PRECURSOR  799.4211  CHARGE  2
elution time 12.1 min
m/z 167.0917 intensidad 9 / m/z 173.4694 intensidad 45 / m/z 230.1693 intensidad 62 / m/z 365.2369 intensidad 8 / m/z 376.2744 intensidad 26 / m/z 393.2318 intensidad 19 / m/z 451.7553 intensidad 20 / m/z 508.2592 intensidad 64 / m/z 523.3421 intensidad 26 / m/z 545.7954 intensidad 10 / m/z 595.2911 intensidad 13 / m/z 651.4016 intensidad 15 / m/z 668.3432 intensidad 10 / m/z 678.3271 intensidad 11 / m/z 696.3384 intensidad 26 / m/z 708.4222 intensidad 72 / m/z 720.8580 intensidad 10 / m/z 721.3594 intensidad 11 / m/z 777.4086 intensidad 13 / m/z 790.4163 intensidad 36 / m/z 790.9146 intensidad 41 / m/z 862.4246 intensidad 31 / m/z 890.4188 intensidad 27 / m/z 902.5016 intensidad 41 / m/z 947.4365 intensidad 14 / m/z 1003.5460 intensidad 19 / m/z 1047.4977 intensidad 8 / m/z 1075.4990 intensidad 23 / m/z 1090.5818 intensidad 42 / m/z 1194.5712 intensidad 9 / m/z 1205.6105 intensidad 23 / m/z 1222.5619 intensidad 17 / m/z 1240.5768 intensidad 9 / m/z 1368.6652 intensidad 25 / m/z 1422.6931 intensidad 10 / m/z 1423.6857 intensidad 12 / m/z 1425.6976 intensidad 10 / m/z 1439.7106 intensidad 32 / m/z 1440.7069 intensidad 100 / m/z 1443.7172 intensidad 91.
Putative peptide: (tmt)-YDSTH(cam)GQFK(tmt) (prob. 0.90)
PTMs: a TMT 6/10/11-plex tag on the N-terminus, carbamidomethylation on H5 and a TMT 6/10/11-plex tag on K9; Molecular formula: C66[13C]8H110N16[15N]2O21; Bonds covered: 8 of 8; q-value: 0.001; Species: Chaetomium thermophilum; Residues whose order the peaks leave open: none
Fragment ions:
708.4222 → y4
508.2592 → b2
230.1693 → whole tag
1090.5818 → y7
790.9146 → prec-NH3++
902.5016 → y5
790.4163 → prec-H2O++
862.4246 → a5
890.4188 → b5
523.3421 → y2
696.3384 → b4
376.2744 → y1
1205.6105 → y8
1075.4990 → b7
451.7553 → y5++
1003.5460 → y6
393.2318 → b1
1222.5619 → b8
651.4016 → y3
947.4365 → b6
595.2911 → b3
678.3271 → b4-H2O
668.3432 → a4
545.7954 → y7++
1194.5712 → a8
365.2369 → a1
1047.4977 → a7

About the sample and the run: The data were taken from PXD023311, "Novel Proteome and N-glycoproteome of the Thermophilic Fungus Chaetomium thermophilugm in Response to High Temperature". Species sampled: Thermochaetoides thermophila. Conditions of this sample: strain: CGMCC 3.17990; material: mycelium; medium: CCM medium; time: 3 days growth; temperature: 30, 50 and 55 °C mixed in one TMT set; fraction: 2. The protease here was trypsin. Acquisition details: instrument Q Exactive Plus, fragmentation HCD.